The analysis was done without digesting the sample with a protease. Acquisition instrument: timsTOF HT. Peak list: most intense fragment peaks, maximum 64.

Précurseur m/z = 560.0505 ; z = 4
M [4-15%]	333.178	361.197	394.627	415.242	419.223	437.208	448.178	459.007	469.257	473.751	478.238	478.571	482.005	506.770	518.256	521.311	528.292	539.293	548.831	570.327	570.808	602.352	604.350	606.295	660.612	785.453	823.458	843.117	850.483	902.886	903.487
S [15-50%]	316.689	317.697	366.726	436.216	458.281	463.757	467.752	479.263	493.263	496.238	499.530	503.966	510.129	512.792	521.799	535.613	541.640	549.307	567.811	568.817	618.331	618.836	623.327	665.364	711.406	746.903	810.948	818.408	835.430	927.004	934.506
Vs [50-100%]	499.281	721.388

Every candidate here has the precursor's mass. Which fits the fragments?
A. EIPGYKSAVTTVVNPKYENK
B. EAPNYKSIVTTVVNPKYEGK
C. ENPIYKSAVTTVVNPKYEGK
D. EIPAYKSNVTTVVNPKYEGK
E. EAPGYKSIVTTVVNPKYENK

Candidate C. Count of matched b and y ions: 0 for A, 9 for B, 13 for C, 9 for D and 0 for E.

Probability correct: 0.99
Assigned peaks: y3+ 333.178, y6++ 361.197, b4-H2O+ 436.216, b4-NH3+ 437.208, y8++ 467.752, y13+++ 469.257, y4+ 496.238, y18++++ 499.281, y18++++ 13C 499.530, y10++ 567.811, y11++ 618.331, y11++ 13C 618.836, y18+++ 665.364, y6+ 721.388, y14++ 746.903, y15++ 810.948, y7-NH3+ 818.408, y7+ 835.430, y8+ 934.506